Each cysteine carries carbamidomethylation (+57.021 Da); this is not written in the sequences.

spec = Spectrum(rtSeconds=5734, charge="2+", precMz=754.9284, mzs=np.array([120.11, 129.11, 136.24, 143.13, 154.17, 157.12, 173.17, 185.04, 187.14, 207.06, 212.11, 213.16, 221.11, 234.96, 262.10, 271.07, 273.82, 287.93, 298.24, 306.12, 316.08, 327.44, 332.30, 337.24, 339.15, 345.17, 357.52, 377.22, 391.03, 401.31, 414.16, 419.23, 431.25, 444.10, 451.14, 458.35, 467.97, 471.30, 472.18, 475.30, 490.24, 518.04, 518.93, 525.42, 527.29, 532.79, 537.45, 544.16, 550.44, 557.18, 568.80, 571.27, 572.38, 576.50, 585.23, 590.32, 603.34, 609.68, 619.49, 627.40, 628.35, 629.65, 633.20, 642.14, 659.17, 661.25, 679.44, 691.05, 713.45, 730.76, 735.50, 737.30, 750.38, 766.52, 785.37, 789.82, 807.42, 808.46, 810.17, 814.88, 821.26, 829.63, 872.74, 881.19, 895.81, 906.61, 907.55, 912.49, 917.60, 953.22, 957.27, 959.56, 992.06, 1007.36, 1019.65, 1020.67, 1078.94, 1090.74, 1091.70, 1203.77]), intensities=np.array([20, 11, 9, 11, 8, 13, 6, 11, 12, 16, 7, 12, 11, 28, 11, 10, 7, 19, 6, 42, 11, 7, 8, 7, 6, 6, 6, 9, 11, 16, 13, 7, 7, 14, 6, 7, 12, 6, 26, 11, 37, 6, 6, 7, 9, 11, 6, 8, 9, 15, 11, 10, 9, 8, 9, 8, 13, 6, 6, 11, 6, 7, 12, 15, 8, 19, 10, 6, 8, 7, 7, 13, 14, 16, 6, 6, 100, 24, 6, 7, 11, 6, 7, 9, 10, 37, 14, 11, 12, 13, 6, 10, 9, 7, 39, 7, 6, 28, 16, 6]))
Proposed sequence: SFALAIVGAEYVLR (confident)
Formula: C71H113N17O19
Mass error: +1.6 ppm
Explained intensity: 42%
From protein: Ubiquinone biosynthesis O-methyltransferase (ubiG, A0AAX3WH68)
Protein positions: 173-186
Organism: Methylorubrum extorquens
Observed mass: 1507.842 Da
Interpreted peaks: y4 = 550.44, y5 = 679.44, y6 = 750.38, y7 = 807.42, y8 = 906.61, y9 = 1019.65, y10 = 1090.74, b2 = 234.96, b3 = 306.12, b4 = 419.23, b5 = 490.24, b6 = 603.34, b10 = 959.56, y1-18 = 157.12, b5-18 = 472.18, b6-18 = 585.23, a2 = 207.06, Imm-F = 120.11, y7 isotope = 808.46, y8 isotope = 907.55, y9 isotope = 1020.67, y10 isotope = 1091.70

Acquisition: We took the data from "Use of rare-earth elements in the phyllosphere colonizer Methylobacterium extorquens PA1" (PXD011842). The biological material was derived from Methylorubrum extorquens PA1. Conditions of this sample: strain: PA1; material: bacterial cells. The protease here was trypsin. MS instrument: Orbitrap Fusion | fragmentation: HCD. The fragment scans are low resolution (about ±0.5 m/z).